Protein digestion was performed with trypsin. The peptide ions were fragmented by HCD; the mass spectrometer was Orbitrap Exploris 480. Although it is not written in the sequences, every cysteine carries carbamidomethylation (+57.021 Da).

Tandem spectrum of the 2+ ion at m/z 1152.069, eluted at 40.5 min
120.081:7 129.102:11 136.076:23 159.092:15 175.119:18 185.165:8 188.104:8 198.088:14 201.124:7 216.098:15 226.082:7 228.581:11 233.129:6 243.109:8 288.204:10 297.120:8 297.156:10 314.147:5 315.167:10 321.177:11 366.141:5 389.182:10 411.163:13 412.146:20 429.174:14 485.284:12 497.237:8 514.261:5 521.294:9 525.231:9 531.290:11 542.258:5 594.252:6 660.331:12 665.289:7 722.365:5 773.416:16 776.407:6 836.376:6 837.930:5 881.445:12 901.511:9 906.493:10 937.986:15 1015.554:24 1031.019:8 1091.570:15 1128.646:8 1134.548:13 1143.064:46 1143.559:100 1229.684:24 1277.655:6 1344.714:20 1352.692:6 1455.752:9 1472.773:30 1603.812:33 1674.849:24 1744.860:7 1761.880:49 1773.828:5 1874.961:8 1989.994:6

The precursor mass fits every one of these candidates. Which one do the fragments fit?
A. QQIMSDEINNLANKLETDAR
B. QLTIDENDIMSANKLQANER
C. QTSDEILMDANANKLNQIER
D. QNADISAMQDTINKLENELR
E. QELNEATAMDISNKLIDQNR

Answer: D

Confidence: 0.99
Peaks accounted for: 175.12 y1; 201.12 internal-IS; 226.08 b2-NH3; 243.11 b2; 288.20 y2; 297.12 b3-NH3; 314.15 b3; 411.16 b4-H2O; 412.15 b4-NH3; 429.17 b4; 514.26 y4-NH3; 525.23 b5-NH3; 531.29 y4; 542.26 b5; 660.33 y5; 773.42 y6; 837.93 y14 2+; 881.45 y15 2+; 901.51 y7; 937.99 y16 2+; 1015.55 y8; 1031.02 y18 2+; 1128.65 y9; 1143.06 p-H2O 2+; 1143.56 p-NH3 2+; 1229.68 y10; 1344.71 y11; 1455.75 y12-NH3; 1472.77 y12; 1603.81 y13; 1674.85 y14; 1744.86 y15-NH3; 1761.88 y15; 1874.96 y16; 1989.99 y17